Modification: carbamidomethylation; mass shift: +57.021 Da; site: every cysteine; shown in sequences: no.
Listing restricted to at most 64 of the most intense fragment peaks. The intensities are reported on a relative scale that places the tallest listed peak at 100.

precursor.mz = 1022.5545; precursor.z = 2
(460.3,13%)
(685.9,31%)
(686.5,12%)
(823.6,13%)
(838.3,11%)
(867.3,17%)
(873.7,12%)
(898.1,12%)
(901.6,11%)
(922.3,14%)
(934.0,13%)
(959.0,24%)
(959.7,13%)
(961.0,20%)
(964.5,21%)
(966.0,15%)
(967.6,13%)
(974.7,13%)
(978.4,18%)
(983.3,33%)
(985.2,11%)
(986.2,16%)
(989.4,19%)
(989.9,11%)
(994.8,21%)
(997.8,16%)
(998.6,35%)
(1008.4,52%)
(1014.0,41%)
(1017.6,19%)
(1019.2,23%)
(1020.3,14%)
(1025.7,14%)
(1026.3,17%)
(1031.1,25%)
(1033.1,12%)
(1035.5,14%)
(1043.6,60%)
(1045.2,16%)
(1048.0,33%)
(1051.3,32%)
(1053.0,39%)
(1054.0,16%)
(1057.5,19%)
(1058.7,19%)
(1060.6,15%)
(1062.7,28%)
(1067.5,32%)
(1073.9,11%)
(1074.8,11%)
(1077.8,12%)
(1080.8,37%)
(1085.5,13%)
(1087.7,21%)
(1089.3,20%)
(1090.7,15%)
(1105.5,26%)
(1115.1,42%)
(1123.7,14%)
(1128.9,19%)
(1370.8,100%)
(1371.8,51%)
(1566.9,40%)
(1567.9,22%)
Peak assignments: y10 (1060.6), y14 (1370.8), y14++ (685.9), y16 +PV (1566.9), b5-H2O (460.3), p-H2O++ (1014.0), y14 13C (1371.8), y16 13C (1567.9)
Likeliest peptide: ASFATPVPGGVGPMTVAMLLK (confidence 60%)
Precursor neutral mass: 2043.094 Da

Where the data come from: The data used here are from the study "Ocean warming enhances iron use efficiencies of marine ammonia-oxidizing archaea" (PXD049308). Species: Nitrosopumilus maritimus SCM1. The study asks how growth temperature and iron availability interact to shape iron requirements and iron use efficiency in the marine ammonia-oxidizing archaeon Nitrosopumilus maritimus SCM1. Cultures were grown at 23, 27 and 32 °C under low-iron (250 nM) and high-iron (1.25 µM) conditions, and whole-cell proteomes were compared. Sample details: strain: SCM1; material: whole cells; medium: trace metal clean medium with 1 mM ammonia. Digestion enzyme: trypsin. Mass spectrometer used: Orbitrap Fusion. Low-resolution MS/MS; allow 0.5 m/z on fragment masses.